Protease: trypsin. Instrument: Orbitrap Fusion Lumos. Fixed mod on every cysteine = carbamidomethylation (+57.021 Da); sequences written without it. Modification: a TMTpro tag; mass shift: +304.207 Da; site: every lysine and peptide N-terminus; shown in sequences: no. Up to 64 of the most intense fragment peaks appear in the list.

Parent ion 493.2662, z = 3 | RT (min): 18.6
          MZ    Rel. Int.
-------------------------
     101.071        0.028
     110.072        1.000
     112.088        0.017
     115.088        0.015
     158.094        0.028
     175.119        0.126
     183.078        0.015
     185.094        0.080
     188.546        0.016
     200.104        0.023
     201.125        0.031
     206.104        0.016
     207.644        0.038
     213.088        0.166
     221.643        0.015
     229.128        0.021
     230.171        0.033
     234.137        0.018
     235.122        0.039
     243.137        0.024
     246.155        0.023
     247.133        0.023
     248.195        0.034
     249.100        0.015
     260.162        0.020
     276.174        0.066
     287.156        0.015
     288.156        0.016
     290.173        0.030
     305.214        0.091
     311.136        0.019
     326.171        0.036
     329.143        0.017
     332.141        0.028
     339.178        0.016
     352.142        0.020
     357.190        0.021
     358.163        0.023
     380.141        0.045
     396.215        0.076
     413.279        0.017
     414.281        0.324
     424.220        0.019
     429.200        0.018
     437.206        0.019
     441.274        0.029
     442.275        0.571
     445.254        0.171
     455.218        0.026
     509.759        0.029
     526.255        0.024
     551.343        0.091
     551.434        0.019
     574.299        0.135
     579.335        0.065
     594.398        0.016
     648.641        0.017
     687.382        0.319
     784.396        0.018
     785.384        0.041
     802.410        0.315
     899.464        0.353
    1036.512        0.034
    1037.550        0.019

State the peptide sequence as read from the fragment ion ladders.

For the precursor at m/z 493.2662 in charge state 3+, the neutral mass is 1476.777 Da.

y ladder, starting at 19.018 for water plus a proton, read from the C-terminus:
y1 175.119: +156.101 = R
y2 246.155: +71.036 = A
y4 445.254: +199.099 = possibly A + Q
y5 574.299: +129.045 = E
y6 687.382: +113.083 = L/I
y7 802.410: +115.028 = D
y8 899.464: +97.054 = P
y9 1036.512: +137.048 = H
From the last y ion up to MH+: 441.27 = H with the terminal +304.21

b ladder from the N-terminus, baseline proton = 1.007:
b1 442.275: +441.268 = H with the terminal +304.21
b2 579.335: +137.060 = H

Combined: HHPDLE{199.099}AR. These steps give only the mass of each gap. Leu and Ile weigh the same, so both are written L.

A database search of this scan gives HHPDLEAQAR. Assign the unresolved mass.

AQ accounts for the 199.099 gap (calc. 199.096).
Whole peptide: calculated 1476.776 Da, measured 1476.777.

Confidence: very high, 99%
Ion assignments: {"110.072": "immonium H", "442.275": "b(1)", "899.464": "y(8)", "414.281": "a(1)", "687.382": "y(6)", "802.410": "y(7)", "445.254": "y(4)", "213.088": "internal PD", "574.299": "y(5)", "175.119": "y(1)", "305.214": "cleaved tag", "551.343": "a(2)", "185.094": "internal PD-CO", "396.215": "b(4)++", "579.335": "b(2)", "785.384": "y(7)-NH3", "235.122": "internal HP", "326.171": "internal PDL", "1036.512": "y(9)", "290.173": "b(2)++", "509.759": "y(9)-H2O++", "158.094": "y(1)-NH3", "101.071": "immonium Q", "455.218": "internal PDLE", "526.255": "internal PDLEA", "243.137": "internal LE", "358.163": "internal DLE", "246.155": "y(2)", "200.104": "internal AQ", "229.128": "y(2)-NH3", "357.190": "y(3)-NH3", "784.396": "y(7)-H2O", "429.200": "internal DLEA", "112.088": "immonium R-NH3", "221.643": "b(1)++"}